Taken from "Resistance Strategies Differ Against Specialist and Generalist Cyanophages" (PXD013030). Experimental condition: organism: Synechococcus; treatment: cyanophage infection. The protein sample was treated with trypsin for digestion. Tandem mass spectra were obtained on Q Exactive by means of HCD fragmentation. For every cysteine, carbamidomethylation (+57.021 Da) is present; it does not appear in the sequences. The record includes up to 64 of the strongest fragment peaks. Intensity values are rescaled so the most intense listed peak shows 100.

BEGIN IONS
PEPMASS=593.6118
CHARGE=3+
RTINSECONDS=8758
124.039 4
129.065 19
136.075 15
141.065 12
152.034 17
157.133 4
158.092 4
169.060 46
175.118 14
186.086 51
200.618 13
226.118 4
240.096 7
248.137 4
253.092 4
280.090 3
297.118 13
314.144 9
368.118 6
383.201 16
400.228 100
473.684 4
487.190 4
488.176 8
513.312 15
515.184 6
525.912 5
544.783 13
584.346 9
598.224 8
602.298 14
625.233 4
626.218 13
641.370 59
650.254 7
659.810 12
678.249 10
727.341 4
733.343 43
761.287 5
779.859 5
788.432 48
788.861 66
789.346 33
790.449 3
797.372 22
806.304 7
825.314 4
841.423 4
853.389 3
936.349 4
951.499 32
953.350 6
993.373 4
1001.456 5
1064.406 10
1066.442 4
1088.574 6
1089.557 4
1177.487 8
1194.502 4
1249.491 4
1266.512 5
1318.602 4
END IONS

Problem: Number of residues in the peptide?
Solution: Its length is 15 residues.

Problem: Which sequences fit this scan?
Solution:
#1 GQQFDDHYFGAIPQR 99%

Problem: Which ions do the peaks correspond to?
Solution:
internal GA	129.065
imm Y	136.075
a2	158.092
b2-NH3	169.060
y1	175.118
b2	186.086
y3++	200.618
internal PQ	226.118
internal DH	253.092
b3-NH3	297.118
b3	314.144
internal DDH	368.118
y3-NH3	383.201
y3	400.228
b8-H2O++	487.190
y4	513.312
internal FDDH	515.184
y9++	544.783
y5	584.346
y10++	602.298
y6	641.370
y11++	659.810
y12++	733.343
y7	788.432
y13-NH3++	788.861
y13++	797.372
y8	951.499
b11-NH3	1249.491
b11	1266.512
y11	1318.602

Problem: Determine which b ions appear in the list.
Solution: b2, b3 and b11.

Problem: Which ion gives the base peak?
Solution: The signal at m/z 400.228 corresponds to y3, namely the last 3 residues (PQR), charge 1+.

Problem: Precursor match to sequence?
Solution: Since the calculated m/z is 593.6130, the error works out to -2.1 ppm.